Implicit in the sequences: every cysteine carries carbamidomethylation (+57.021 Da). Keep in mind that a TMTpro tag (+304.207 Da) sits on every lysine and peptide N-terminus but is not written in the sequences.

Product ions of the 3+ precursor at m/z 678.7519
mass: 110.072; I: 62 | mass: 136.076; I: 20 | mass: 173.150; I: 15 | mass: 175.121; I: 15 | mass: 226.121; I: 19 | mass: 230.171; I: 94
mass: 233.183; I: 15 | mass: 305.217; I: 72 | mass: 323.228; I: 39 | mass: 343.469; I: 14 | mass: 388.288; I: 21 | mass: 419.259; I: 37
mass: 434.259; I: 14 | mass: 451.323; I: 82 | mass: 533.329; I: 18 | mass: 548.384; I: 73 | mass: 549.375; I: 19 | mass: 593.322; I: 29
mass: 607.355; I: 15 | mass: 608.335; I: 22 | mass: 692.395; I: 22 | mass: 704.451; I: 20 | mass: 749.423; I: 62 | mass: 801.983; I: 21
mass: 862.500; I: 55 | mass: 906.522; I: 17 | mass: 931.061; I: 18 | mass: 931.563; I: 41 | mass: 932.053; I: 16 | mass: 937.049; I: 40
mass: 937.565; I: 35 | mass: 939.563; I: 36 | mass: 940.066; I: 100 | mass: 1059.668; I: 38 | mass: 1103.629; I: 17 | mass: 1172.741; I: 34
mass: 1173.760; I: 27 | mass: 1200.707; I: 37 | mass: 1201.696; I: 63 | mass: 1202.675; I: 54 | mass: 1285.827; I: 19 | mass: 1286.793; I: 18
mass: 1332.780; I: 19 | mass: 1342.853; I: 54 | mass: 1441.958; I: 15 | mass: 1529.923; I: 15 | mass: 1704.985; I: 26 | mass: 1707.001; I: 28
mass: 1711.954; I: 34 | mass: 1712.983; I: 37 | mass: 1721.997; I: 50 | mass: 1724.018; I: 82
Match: NSSVGLIQLNRPK, 0.99
Modifications: only the fixed ones | Molecular formula: C77[13C]14H158N22[15N]4O25 | Backbone bonds with an ion: 8 of 12 | Neutral mass: 2033.234 Da
Annotation:
y1+ 451.32
whole tag 305.22
b5+ 749.42
b6+ 862.50
y9+ 1342.85
y6+ 1059.67
b1+ 419.26
y7+ 1172.74
b3+ 593.32
b4+ 692.40
y8+ 1285.83
b8+ 1103.63

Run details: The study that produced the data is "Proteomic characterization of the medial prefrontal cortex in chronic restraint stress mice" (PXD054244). The sample is from Mus musculus. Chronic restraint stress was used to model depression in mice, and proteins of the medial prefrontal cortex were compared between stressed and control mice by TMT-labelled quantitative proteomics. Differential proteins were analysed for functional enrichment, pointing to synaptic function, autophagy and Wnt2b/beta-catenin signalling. The proteins underwent trypsin digestion. MS/MS acquired on Orbitrap Fusion Lumos.